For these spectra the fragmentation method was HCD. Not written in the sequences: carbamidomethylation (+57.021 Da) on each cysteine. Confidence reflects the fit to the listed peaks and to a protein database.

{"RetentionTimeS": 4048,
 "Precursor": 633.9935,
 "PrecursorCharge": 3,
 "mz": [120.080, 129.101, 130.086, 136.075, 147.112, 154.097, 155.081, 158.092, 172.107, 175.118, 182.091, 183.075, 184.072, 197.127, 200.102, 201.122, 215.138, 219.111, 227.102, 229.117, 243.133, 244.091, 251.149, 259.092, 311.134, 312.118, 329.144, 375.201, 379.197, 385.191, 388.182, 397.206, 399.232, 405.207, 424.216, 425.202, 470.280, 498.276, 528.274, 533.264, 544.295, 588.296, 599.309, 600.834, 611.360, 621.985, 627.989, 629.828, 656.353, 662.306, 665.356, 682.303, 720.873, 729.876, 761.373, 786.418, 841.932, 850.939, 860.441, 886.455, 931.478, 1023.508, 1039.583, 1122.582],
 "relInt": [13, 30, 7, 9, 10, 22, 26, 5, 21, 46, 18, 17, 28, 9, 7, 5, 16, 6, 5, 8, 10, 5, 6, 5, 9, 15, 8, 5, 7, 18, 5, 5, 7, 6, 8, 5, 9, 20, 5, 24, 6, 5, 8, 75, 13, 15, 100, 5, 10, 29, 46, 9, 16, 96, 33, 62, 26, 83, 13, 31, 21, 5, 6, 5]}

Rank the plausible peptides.
* QAELEELRAVVEQTER	highly likely, 90%

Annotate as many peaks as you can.
158.09 (y1-NH3), 172.11 (a2), 175.12 (y1), 182.09 (b2-H2O), 183.08 (b2-NH3), 200.10 (b2), 201.12 (internal-VE-CO), 215.14 (internal-EL-CO), 229.12 (internal-VE), 243.13 (internal-EL), 259.09 (internal-EE), 311.13 (b3-H2O), 312.12 (b3-NH3), 329.14 (b3), 388.18 (y3-NH3), 399.23 (internal-ELR), 405.21 (y3), 424.22 (b4-H2O), 425.20 (b4-NH3), 528.27 (internal-EELR), 533.26 (y4), 544.30 (y9^2), 600.83 (y10^2), 627.99 (parent-H2O^3), 656.35 (y11-H2O^2), 662.31 (y5), 665.36 (y11^2), 682.30 (b6-H2O), 720.87 (y12-H2O^2), 729.88 (y12^2), 761.37 (y6), 786.42 (y13^2), 841.93 (y14-H2O^2), 850.94 (y14^2), 860.44 (y7), 886.46 (y15^2), 931.48 (y8), 1023.51 (b9-NH3), 1122.58 (b10-NH3)

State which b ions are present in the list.
b2 and b3.